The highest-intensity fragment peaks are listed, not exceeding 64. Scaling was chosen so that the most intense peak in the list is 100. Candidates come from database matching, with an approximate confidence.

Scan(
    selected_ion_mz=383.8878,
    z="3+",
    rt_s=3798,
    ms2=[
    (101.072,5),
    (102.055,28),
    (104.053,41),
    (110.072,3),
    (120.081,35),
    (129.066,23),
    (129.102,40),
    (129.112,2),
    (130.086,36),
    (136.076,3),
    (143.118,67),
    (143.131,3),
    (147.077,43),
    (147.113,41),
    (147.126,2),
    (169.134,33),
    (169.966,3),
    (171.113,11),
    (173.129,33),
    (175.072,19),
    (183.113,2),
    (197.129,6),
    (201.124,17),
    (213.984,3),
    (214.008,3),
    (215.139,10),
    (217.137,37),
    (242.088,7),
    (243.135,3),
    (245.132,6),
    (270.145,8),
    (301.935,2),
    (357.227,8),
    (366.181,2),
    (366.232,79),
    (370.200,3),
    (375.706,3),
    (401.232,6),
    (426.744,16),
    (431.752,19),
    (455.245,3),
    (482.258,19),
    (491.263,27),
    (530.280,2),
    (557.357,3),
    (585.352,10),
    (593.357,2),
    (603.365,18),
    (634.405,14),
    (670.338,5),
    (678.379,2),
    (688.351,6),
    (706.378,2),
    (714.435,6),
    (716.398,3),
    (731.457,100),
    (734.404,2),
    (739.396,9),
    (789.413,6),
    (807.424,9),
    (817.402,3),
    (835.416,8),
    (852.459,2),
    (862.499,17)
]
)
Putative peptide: SSIMPFRALK
Confidence: secure
Mods: none
Elemental formula: C52H88N14O13S
Calculated monoisotopic mass: 1148.6376 Da
Error: +3.4 ppm
Matched intensity: 62%
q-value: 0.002
Source protein: Protein zer-1 homolog (Zer1, Q80ZJ6)
Peak annotations:
y6	731.457
y6^2	366.232
a2	147.077
imm M	104.053
y1	147.113
y1-H2O	129.102
IM-CO internal	217.137
y1-NH3	130.086
imm F	120.081
SI-CO internal	173.129
b2	175.072
y7^2	431.752
y7	862.499
SI internal	201.124
y5	634.405
PFRAL internal	585.352
b3-H2O	270.145
PFR internal	401.232
y6-NH3	714.435
IM internal	245.132
SI-H2O internal	183.113
imm R	129.112

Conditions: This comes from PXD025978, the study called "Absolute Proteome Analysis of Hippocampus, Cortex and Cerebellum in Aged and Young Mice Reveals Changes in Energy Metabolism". Sample: Mus musculus. Sample details: strain: C57BL/10J; extract: SDS lysate, MED FASP LysC and trypsin digest. Proteins were subjected to digestion with trypsin. Instrument: Q Exactive HF, HCD.